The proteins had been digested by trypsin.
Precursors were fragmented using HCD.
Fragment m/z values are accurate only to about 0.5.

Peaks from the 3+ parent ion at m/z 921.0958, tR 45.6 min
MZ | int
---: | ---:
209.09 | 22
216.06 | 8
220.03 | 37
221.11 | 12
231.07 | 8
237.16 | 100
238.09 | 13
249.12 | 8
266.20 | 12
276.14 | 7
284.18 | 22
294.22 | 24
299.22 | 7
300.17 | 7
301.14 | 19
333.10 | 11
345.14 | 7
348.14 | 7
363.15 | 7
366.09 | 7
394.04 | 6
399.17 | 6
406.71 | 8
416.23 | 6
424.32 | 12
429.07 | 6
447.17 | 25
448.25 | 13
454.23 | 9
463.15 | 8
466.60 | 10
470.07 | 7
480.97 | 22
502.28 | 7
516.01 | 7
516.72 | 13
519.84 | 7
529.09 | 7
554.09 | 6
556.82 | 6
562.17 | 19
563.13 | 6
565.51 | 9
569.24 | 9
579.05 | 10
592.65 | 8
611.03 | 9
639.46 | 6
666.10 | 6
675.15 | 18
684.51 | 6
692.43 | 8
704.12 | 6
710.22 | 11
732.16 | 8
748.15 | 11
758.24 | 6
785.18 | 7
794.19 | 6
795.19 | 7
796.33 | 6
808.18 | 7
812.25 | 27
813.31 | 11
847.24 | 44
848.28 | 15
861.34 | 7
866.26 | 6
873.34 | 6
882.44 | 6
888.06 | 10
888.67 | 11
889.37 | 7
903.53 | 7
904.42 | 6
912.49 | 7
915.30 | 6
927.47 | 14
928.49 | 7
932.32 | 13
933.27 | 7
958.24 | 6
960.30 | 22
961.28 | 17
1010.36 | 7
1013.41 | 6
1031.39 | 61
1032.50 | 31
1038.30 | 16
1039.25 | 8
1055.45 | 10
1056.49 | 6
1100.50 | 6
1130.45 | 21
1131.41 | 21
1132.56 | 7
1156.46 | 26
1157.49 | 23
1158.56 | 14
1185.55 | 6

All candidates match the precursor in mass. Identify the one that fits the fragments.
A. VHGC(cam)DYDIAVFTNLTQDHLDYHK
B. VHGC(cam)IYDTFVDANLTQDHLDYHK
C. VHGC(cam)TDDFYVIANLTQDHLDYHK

(A)
Tally of matched b and y ions: 28 for A, 17 for B and 19 for C.

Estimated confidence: very strong
Identified fragments: y2 = 284.18, y3 = 447.17, y4 = 562.17, y5 = 675.15, y6 = 812.25, y6^2+ = 406.71, y7 = 927.47, y8 = 1055.45, y9 = 1156.46, y11^2+ = 692.43, b2 = 237.16, b3 = 294.22, b4 = 454.23, b5 = 569.24, b6 = 732.16, b7 = 847.24, b7^2+ = 424.32, b8 = 960.30, b9 = 1031.39, b10 = 1130.45, b19^2+ = 1100.50, b9-H2O = 1013.41, a2 = 209.09, a8 = 932.32, a3 or y2-H2O = 266.20, y4 isotope = 563.13, y6 isotope = 813.31, b7 isotope = 848.28, y7 isotope = 928.49, b8 isotope = 961.28, b9 isotope = 1032.50, y8 isotope = 1056.49, y9 isotope = 1157.49